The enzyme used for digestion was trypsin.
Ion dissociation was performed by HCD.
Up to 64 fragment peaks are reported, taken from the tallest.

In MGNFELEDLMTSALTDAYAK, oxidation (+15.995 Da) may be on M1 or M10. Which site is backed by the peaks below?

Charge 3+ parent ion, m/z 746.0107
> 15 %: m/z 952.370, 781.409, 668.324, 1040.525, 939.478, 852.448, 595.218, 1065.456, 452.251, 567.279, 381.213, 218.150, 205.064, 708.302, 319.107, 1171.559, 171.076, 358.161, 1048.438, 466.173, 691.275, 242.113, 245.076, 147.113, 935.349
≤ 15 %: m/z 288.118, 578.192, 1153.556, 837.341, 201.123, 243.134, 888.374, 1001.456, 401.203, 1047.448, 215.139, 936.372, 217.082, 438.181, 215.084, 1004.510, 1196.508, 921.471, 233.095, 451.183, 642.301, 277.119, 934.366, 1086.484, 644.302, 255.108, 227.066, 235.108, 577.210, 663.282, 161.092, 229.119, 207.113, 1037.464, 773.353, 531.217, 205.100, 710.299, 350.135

M1 carries the modification: M(ox)GNFELEDLMTSALTDAYAK. The evidence from b5 at 595.218, b8 at 952.370 and b9 at 1065.456 fits M1 and not M10.

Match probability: 99%
Marked peaks: y1 at 147.113, y2 at 218.150, y3 at 381.213, y4 at 452.251, y5 at 567.279, y6 at 668.324, y7 at 781.409, y8 at 852.448, y9 at 939.478, y10 at 1040.525, y11 at 1171.559, b2 at 205.064, b3 at 319.107, b4 at 466.173, b5 at 595.218, b6 at 708.302, b7 at 837.341, b8 at 952.370, b9 at 1065.456, y2-NH3 at 201.123, y9-H2O at 921.471, y11-H2O at 1153.556, b3-CH4SO at 255.108, b5-CH4SO at 531.217, b5-H2O at 577.210, b5-NH3 at 578.192, b6-CH4SO at 644.302, b6-NH3 at 691.275, b8-CH4SO at 888.374, b8-H2O at 934.366, b8-NH3 at 935.349, b9-CH4SO at 1001.456, b9-H2O at 1047.448, b9-NH3 at 1048.438, a4 at 438.181, a9 at 1037.464, internal-MT-CO at 205.100, internal-AY-CO at 207.113, internal-MT-H2O at 215.084, internal-LT at 215.139, internal-TD at 217.082, internal-ED-H2O at 227.066, internal-DL at 229.119, internal-MT at 233.095, internal-AY at 235.108, internal-EL at 243.134, internal-ED at 245.076, internal-FE at 277.119, internal-TDA at 288.118, internal-DAY at 350.135, internal-LED at 358.161, internal-ALTD at 401.203, internal-TDAY at 451.183